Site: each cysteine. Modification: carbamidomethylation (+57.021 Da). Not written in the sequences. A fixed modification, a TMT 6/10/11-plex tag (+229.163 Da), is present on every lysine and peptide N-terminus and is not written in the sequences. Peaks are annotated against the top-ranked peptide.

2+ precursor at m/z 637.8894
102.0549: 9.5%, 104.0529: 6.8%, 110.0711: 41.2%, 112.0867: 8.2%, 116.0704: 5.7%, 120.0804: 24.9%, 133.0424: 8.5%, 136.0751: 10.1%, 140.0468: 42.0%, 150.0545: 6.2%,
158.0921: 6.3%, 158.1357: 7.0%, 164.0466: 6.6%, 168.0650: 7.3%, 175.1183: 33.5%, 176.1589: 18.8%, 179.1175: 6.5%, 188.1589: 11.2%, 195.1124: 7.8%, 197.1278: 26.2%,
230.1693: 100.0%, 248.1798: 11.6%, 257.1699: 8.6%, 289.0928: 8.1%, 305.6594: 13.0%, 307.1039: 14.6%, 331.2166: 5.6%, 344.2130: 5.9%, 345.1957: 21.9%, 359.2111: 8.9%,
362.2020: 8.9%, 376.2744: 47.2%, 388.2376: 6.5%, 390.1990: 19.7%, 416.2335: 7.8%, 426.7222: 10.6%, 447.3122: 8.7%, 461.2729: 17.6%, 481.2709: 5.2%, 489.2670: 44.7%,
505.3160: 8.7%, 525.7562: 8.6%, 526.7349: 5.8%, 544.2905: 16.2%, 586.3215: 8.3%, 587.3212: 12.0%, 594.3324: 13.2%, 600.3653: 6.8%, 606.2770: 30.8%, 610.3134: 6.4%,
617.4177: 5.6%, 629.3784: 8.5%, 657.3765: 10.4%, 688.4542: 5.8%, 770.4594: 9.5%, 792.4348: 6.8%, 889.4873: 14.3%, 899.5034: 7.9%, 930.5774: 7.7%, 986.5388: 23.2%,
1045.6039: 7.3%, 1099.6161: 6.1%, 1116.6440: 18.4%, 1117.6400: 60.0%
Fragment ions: 376.2744 y1, 505.3160 y2, 930.5774 y6, 345.1957 b1, 416.2335 b2, 544.2905 b3, 657.3765 b4, 770.4594 b5, 899.5034 b6, 388.2376 a2, 629.3784 parent-NH3++, 102.0549 imm. E, 230.1693 cleaved tag
Sequences that fit:
1) DAQLIEK, probability 95%
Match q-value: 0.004; Source protein: Cilia- and flagella-associated protein 45 (NEMVEDRAFT_v1g169166, A7SD44); Protein positions: 211-217; Neutral mass: 1273.764 Da; Residues the ladder does not order: none

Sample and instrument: Source organism: Nematostella vectensis. The sample: material: decellularized mesoglea (extracellular matrix). Proteins were cut into peptides with trypsin. Analysis was carried out on Q Exactive.